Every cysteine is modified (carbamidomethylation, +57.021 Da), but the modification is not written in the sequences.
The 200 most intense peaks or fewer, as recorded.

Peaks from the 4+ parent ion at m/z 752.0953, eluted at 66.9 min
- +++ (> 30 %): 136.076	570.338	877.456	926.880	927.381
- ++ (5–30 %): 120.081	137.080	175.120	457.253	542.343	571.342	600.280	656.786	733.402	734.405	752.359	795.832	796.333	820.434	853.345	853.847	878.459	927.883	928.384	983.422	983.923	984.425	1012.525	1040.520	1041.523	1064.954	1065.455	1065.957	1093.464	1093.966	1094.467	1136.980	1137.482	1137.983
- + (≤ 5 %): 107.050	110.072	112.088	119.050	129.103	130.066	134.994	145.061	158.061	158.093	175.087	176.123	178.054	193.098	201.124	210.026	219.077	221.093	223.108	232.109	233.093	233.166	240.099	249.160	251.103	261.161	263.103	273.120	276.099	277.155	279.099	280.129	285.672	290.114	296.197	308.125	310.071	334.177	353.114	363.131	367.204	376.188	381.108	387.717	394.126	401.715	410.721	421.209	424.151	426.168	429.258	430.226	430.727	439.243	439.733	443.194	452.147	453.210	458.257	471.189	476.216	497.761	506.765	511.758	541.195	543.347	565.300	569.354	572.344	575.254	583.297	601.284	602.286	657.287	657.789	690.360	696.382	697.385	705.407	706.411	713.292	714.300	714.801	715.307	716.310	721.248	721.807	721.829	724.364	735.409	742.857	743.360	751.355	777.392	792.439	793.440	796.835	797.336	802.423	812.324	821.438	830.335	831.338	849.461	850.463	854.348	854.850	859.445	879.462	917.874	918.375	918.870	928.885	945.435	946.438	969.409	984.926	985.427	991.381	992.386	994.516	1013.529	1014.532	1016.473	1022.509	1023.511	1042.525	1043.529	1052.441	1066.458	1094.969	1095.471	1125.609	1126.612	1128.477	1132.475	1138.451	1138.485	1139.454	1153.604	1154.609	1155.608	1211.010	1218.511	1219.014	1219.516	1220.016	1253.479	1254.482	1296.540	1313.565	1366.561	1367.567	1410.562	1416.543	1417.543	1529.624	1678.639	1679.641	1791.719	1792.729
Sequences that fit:
#1 RAASAIYSGYIFDYDYYRDDFYDR, probability 99%
Modified residues: none; Chemical formula: C139H185N33O43; Mass error: +7.2 ppm; Protein match: RNA-binding protein Raly (RALY, Q9UKM9); Neutral mass: 3004.352 Da; Order taken from the database: R1-A5, Y17-R18, Y22-D23
Labelled peaks: Imm-R-NH3 (112.088) | Imm-F (120.081) | Imm-Y (136.076) | Imm-Y M+1 (137.080) | int(SG) (145.061) | y1-NH3 (158.093) | y1 (175.120) | y1 M+1 (176.123) | int(GY-CO) (193.098) | int(GY) (221.093) | int(YS-CO) (223.108) | int(YS-H2O) (233.093) | int(IF-CO) (233.166) | int(IY-CO) (249.160) | int(YS) (251.103) | int(IF) (261.161) | int(FD) (263.103) | y2-NH3 (273.120) | int(IY) (277.155) | int(DY) (279.099) | b6++ (285.672) | int(YSG-H2O) (290.114) | int(YSG) (308.125) | int(GYI) (334.177) | b7++ (367.204) | int(IFD) (376.188) | int(DYD) (394.126) | b8-H2O++ (401.715) | b8++ (410.721) | int(IYSG) (421.209) | int(FDY) (426.168) | a5 (429.258) | b9-H2O++ (430.226) | b9-H2O++ M+1 (430.727) | b5-H2O (439.243) | y3 (453.210) | b5 (457.253) | b5 M+1 (458.257) | int(YSGY) (471.189) | b10-H2O++ (511.758) | int(FDYD) (541.195) | a6 (542.343) | a6 M+1 (543.347) | b6 (570.338) | b6 M+1 (571.342) | b6 M+2 (572.344) | y8++ (575.254) | y4 (600.280) | y4 M+1 (601.284) | y4 M+2 (602.286) | y9++ (656.786) | y9++ M+1 (657.287) | y9++ M+2 (657.789) | a7 (705.407) | a7 M+1 (706.411) | y10++ (714.300) | y10++ M+1 (714.801) | y5 (715.307) | y5 M+1 (716.310) | b7 (733.402) | b7 M+1 (734.405) | b7 M+2 (735.409) | a8 (792.439) | a8 M+1 (793.440) | y11++ (795.832) | y11++ M+1 (796.333) | y11++ M+2 (796.835) | y11++ M+3 (797.336) | b8-H2O (802.423) | y6-H2O (812.324) | b8 (820.434) | b8 M+1 (821.438) | y6 (830.335) | y6 M+1 (831.338) | a9 (849.461) | a9 M+1 (850.463) | y12++ (853.345) | y12++ M+1 (853.847) | y12++ M+2 (854.348) | y12++ M+3 (854.850) | b9-H2O (859.445) | b9 (877.456) | b9 M+1 (878.459) | b9 M+2 (879.462) | y13-H2O++ (917.874) | y13++ (926.880) | y13++ M+1 (927.381) | y13++ M+2 (927.883) | y13++ M+3 (928.384) | y7-NH3 (969.409) | y14++ (983.422) | y14++ M+1 (983.923) | y14++ M+2 (984.425) | y14++ M+3 (984.926) | a10 (1012.525) | a10 M+1 (1013.529) | a10 M+2 (1014.532) | b10-H2O (1022.509) | b10-H2O M+1 (1023.511) | b10 (1040.520) | b10 M+1 (1041.523) | b10 M+2 (1042.525) | b10 M+3 (1043.529) | y15++ (1064.954) | y15++ M+1 (1065.455) | y15++ M+2 (1065.957) | y15++ M+3 (1066.458) | y16++ (1093.464) | y16++ M+1 (1093.966) | y16++ M+2 (1094.467) | y16++ M+3 (1094.969) | a11 (1125.609) | a11 M+1 (1126.612) | y17-NH3++ (1128.477) | y8-NH3 (1132.475) | y17++ (1136.980) | y17++ M+1 (1137.482) | y17++ M+2 (1137.983) | y17++ M+3 (1138.485) | b11 (1153.604) | b11 M+1 (1154.609) | b11 M+2 (1155.608) | y18++ (1218.511) | y18++ M+1 (1219.014) | y18++ M+2 (1219.516) | y18++ M+3 (1220.016) | y10-NH3 (1410.562)

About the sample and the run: The sample analysed here came from Homo sapiens. Recorded for this sample: strain: U2OS; material: cells; method: Q Exactive HF; fraction: F2. The protease here was trypsin. Peptides were fragmented with HCD.